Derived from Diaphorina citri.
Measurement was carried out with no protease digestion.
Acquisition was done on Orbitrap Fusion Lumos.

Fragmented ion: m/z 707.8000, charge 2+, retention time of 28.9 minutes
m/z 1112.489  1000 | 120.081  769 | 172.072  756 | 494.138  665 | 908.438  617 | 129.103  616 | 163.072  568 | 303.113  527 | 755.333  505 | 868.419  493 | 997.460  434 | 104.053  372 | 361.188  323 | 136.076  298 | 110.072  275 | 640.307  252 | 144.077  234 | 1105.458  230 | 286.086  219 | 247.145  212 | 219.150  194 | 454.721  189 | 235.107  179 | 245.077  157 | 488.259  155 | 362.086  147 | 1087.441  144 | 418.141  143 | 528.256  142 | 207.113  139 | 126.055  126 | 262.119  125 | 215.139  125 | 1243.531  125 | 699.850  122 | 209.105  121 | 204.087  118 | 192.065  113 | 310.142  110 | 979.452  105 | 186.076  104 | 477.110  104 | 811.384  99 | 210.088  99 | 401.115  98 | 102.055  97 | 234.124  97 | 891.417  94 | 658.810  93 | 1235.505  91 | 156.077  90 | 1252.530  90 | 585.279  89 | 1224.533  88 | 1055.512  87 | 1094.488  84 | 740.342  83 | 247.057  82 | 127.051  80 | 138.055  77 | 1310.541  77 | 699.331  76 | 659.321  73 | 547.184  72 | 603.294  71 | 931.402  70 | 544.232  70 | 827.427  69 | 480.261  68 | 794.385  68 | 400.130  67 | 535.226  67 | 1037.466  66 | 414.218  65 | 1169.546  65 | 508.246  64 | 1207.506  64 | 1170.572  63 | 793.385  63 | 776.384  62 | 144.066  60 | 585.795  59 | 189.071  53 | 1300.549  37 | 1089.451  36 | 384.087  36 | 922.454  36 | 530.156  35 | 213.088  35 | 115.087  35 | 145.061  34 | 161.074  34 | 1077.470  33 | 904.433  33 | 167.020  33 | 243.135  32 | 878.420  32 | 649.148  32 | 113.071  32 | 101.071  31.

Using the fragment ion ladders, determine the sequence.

The uncharged mass of the precursor at m/z 707.8000 (2+) is 1413.585 Da.

y fragments, read from the C-terminus, starting with one water and one proton (19.018):
y2 163.072: +144.054 = a gap, perhaps G + S
y3 310.142: +147.070 = F
y ion 640.307: +330.165 = a gap, left open
y ion 755.333: +115.026 = D
y ion 868.419: +113.086 = L/I
y ion 997.460: +129.041 = E
y ion 1112.489: +115.029 = D
y ion 1243.531: +131.042 = M
y ion 1300.549: +57.018 = G
How far from the last y ion to MH+? 114.04 = N

From a start of one proton (1.007), the b ions read from the N-terminal end:
b2 172.072: +171.065 = a gap, perhaps G + N
b3 303.113: +131.041 = M
b4 418.141: +115.028 = D
b5 547.184: +129.043 = E
b ion 931.402: +384.218 = a gap, left open
b ion 1105.458: +174.056 = a gap, perhaps A + C, or S + S
b ion 1252.530: +147.072 = F
Remaining mass between the last b ion and MH+ - H2O: 144.05 = a gap, perhaps G + S

Between the cleavages of b 931.402 and y 640.307, by the precursor mass: 156.11 = R

Combined: NGMDELDR(174.056 Da)F(144.054 Da). These steps give only the mass of each gap. L is written for L/I.

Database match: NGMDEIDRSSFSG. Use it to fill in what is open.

174.056: SS, 174.064 by calculation
144.054: SG, 144.053 by calculation
Its calculated mass is 1413.583 Da, and the precursor gives 1413.585.

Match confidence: confident
Ions assigned: immonium E 102.055, immonium M 104.053, immonium F 120.081, a2 144.077, y2-H2O 145.061, int GM-CO 161.074, y2 163.072, b2 172.072, int GM 189.071, int SF-CO 207.113, int EI-CO 215.139, int SF 235.107, int EI 243.135, int DE 245.077, b3-NH3 286.086, b3 303.113, y3 310.142, b4-H2O 400.130, b4-NH3 401.115, b4 418.141, b5-NH3 530.156, b10-H2O^2+ 544.232, b5 547.184, y6 640.307, y7 755.333, y8 868.419, b8 931.402, y9-H2O 979.452, y9 997.460, a10 1077.470, b10-H2O 1087.441, y10-H2O 1094.488, b10 1105.458, y10 1112.489, a11 1224.533, b11-NH3 1235.505, y11 1243.531, b11 1252.530, y12 1300.549